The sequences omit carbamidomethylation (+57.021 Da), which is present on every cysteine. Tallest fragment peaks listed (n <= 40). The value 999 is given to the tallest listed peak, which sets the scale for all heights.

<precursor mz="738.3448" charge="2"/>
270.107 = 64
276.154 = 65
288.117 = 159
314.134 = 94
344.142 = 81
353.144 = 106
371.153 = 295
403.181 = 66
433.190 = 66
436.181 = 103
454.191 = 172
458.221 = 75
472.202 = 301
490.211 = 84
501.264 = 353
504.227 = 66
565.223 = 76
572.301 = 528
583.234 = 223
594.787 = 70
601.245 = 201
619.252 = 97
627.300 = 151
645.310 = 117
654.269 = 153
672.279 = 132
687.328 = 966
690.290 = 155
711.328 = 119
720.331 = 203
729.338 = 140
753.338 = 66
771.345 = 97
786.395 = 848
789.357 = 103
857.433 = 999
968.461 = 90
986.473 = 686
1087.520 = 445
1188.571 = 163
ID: GETTTEAVDAAT(-h2o)AEK (prob. 0.80); else GETTTEAVDAATAE(-h2o)K (prob. 0.05)
Protein match: Immunoglobulin G-binding protein G (spg, P06654); Location: 240-254; Protein's organism: Streptococcus sp.; Observed mass: 1474.675 Da
Labelled peaks for the leading candidate: 276.154 [y2+]; 501.264 [y5+]; 572.301 [y6+]; 687.328 [y7+]; 786.395 [y8+]; 857.433 [y9+]; 986.473 [y10+]; 1087.520 [y11+]; 1188.571 [y12+]; 594.787 [y12++]; 645.310 [y13++]; 288.117 [b3+]; 490.211 [b5+]; 619.252 [b6+]; 690.290 [b7+]; 789.357 [b8+]; 968.461 [y10-H2O+]; 270.107 [b3-H2O+]; 371.153 [b4-H2O+]; 472.202 [b5-H2O+]; 601.245 [b6-H2O+]; 672.279 [b7-H2O+]; 771.345 [b8-H2O+]; 729.338 [p-H2O++]; 403.181 [internal-TTEA]; 433.190 [internal-ETTT]

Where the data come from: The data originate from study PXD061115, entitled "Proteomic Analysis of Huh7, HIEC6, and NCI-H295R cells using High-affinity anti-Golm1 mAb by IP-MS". The biological source of the sample is Homo sapiens. Protein cleavage by trypsin. What were the spectra measured on? Bruker Daltonics timsTOF series.